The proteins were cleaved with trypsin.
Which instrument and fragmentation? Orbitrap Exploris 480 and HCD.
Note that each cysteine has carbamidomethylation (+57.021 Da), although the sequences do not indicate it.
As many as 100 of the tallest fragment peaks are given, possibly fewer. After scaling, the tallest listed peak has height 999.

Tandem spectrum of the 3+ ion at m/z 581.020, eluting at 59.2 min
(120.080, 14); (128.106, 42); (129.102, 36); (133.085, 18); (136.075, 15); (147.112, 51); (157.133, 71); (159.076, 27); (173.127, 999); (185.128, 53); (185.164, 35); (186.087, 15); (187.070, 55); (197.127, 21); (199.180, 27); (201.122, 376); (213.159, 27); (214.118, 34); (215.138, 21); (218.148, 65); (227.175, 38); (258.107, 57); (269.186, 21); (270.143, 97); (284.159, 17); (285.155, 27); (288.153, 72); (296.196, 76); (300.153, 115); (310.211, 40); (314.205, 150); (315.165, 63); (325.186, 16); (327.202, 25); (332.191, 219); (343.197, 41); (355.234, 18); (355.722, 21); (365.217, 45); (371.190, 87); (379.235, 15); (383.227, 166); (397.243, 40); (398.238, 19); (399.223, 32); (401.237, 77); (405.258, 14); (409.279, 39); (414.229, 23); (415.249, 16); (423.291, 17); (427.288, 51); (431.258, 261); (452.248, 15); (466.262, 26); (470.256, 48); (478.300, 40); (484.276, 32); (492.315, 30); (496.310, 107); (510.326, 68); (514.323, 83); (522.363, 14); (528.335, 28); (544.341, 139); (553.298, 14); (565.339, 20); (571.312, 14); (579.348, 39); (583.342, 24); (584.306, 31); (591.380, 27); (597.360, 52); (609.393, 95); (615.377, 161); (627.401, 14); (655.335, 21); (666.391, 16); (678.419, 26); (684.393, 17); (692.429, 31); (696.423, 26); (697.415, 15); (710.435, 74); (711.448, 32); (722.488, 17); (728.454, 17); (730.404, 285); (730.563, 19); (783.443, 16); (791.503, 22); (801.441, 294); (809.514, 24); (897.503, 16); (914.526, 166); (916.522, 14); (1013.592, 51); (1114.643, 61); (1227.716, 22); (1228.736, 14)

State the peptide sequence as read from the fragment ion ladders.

Precursor m/z 581.020, charge 3+, neutral mass 1740.038 Da.

Here is the y series, read from the C-terminus and starting from water plus a proton (19.018):
y1 147.112: +128.094 = K
y2 218.148: +71.036 = A
y3 332.191: +114.043 = N
y4 431.258: +99.067 = V
y5 544.341: +113.083 = L/I
y6 615.377: +71.036 = A
y7 730.404: +115.027 = D
y8 801.441: +71.037 = A
y9 914.526: +113.085 = L/I
y10 1013.592: +99.066 = V
y11 1114.643: +101.051 = T
y12 1227.716: +113.073 = L/I
Delta mass, final y ion to intact peptide (MH+): 513.33 = a gap that this step does not resolve

b series, N-terminal residue first, counted from a proton (1.007):
b2 201.122: +200.115 = tentatively L/I + S, or T + V, order unknown
b3 288.153: +87.031 = S
b4 401.237: +113.084 = L/I
b5 514.323: +113.086 = L/I
b6 627.401: +113.078 = L/I
b7 728.454: +101.053 = T

From these steps alone: [gap 200.115]SLLLTVLADALVNAK. I and L are not distinguished.

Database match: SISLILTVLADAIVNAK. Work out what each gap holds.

Gap 200.115 -> SI (200.116)
The whole peptide comes to 1740.040 Da, against 1740.038 measured.

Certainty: very high
Identified fragments:
m/z 147.112: y1 +K
m/z 218.148: y2 +A
m/z 332.191: y3 +N
m/z 431.258: y4 +V
m/z 544.341: y5 +I
m/z 615.377: y6 +A
m/z 730.404: y7 +D
m/z 801.441: y8 +A
m/z 914.526: y9 +L
m/z 1013.592: y10 +V
m/z 1114.643: y11 +T
m/z 1227.716: y12 +L
m/z 201.122: b2 +SI
m/z 288.153: b3 +S
m/z 401.237: b4 +L
m/z 514.323: b5 +I
m/z 627.401: b6 +L
m/z 728.454: b7 +T
m/z 129.102: y1-18
m/z 315.165: y3-17
m/z 414.229: y4-17
m/z 897.503: y9-17
m/z 270.143: b3-18
m/z 383.227: b4-18
m/z 496.310: b5-18
m/z 609.393: b6-18
m/z 710.435: b7-18
m/z 809.514: b8-18
m/z 173.127: a2
m/z 157.133: internal LA-28
m/z 159.076: internal AD-28
m/z 185.128: internal LA
m/z 185.164: internal VL-28
m/z 186.087: internal NA
m/z 187.070: internal AD
m/z 197.127: internal LT-18
m/z 199.180: internal LI-28
m/z 213.159: internal VL
m/z 214.118: internal VN
m/z 215.138: internal LT
m/z 227.175: internal LI
m/z 258.107: internal ADA
m/z 285.155: internal VNA
m/z 296.196: internal ISL-18
m/z 300.153: internal LAD
m/z 314.205: internal ISL
m/z 327.202: internal IVN
m/z 371.190: internal LADA
m/z 398.238: internal AIVN
m/z 399.223: internal VLAD
m/z 427.288: internal ISLI